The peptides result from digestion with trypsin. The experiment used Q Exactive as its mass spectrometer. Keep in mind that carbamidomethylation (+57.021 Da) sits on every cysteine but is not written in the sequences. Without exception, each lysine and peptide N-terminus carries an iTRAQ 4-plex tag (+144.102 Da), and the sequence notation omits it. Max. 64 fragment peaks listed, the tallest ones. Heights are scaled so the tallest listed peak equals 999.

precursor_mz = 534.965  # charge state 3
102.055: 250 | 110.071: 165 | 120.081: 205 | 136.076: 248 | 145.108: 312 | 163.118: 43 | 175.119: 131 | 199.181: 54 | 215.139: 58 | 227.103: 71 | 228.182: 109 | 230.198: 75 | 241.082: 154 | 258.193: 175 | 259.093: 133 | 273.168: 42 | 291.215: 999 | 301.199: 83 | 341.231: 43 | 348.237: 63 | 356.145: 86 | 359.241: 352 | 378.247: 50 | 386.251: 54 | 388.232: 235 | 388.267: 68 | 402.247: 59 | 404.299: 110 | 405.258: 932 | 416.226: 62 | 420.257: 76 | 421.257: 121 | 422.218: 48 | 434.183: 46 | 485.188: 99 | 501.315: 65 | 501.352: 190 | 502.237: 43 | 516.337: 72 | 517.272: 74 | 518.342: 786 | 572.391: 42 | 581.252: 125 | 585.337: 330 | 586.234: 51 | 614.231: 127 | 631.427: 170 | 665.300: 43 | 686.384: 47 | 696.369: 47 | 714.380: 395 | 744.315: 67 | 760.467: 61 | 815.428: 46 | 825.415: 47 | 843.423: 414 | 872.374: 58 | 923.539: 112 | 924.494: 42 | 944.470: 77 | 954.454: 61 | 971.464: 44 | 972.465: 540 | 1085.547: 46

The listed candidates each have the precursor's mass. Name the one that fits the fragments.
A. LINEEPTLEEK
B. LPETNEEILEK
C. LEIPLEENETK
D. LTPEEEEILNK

LTPEEEEILNK, option D. The b and y ion matches total 3 for A, 5 for B, 2 for C and 12 for D.

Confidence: very high, 99%
Ions assigned: imm E = 102.055 | whole tag = 145.108 | int PE = 227.103 | a1 = 230.198 | int EE-H2O = 241.082 | b1 = 258.193 | int EE = 259.093 | y1 = 291.215 | b2-H2O = 341.231 | int PEE = 356.145 | b2 = 359.241 | y2-NH3 = 388.232 | y2 = 405.258 | int PEEE = 485.188 | y3-NH3 = 501.315 | y3 = 518.342 | b4 = 585.337 | int PEEEE = 614.231 | y4 = 631.427 | a5 = 686.384 | b5-H2O = 696.369 | b5 = 714.380 | y5 = 760.467 | a6 = 815.428 | b6-H2O = 825.415 | b6 = 843.423 | a7 = 944.470 | b7-H2O = 954.454 | b7 = 972.465 | b8 = 1085.547